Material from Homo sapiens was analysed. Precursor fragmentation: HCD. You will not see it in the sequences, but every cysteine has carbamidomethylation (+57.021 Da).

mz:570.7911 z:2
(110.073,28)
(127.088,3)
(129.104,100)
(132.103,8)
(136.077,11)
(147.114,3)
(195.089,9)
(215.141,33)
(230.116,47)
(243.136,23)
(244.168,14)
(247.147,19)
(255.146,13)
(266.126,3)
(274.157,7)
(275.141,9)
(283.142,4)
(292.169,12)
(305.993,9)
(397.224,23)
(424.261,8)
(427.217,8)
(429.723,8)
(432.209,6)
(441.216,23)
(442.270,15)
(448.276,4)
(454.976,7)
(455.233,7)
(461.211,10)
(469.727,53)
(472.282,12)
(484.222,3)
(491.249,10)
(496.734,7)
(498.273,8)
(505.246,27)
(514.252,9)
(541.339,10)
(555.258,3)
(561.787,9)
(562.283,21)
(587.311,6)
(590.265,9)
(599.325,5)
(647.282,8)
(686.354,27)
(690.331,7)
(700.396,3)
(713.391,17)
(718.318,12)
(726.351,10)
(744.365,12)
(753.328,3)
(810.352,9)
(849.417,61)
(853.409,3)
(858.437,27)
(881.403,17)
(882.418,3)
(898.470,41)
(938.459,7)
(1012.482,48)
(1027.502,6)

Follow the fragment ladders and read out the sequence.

The precursor appears at m/z 570.7911 with charge 2+; its neutral mass is 1139.568 Da.

y series, reading in from the C-terminus, initial value water plus a proton (19.018):
y1 132.103: +113.085 = L/I
y ion 397.224: +265.121 = a gap that could be H + Q
y ion 498.273: +101.049 = T
y ion 599.325: +101.052 = T
y ion 686.354: +87.029 = S
y ion 849.417: +163.063 = Y
y ion 1012.482: +163.065 = Y
Final y -> MH+: 128.09 = K

The b series is read from the N-terminus and starts from a proton (1.007):
b2 292.169: +291.162 = a gap that could be K + Y
b3 455.233: +163.064 = Y
b ion 744.365: +289.132 = a stretch that the mass alone does not identify

What the steps support is KYYSTT<265.121>L; they leave the rest open. L is written for L/I.

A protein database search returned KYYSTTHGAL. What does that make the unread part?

- HGA: calculated 265.117, observed 265.121
Its calculated mass is 1139.561 Da, and the precursor gives 1139.568.

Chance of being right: 0.99
Matched peaks: 110.07 immonium H, 132.10 y_1, 136.08 immonium Y, 195.09 internal HG, 266.13 internal HGA, 274.16 b_2-H2O, 275.14 b_2-NH3, 292.17 b_2, 397.22 y_4, 432.21 b_7-H2O^2, 441.22 b_7^2, 455.23 b_3, 461.21 b_8-NH3^2, 469.73 b_8^2, 496.73 b_9-NH3^2, 498.27 y_5, 505.25 b_9^2, 561.79 precursor-H2O^2, 562.28 precursor-NH3^2, 599.33 y_6, 686.35 y_7, 726.35 b_6-H2O, 744.37 b_6, 849.42 y_8, 1012.48 y_9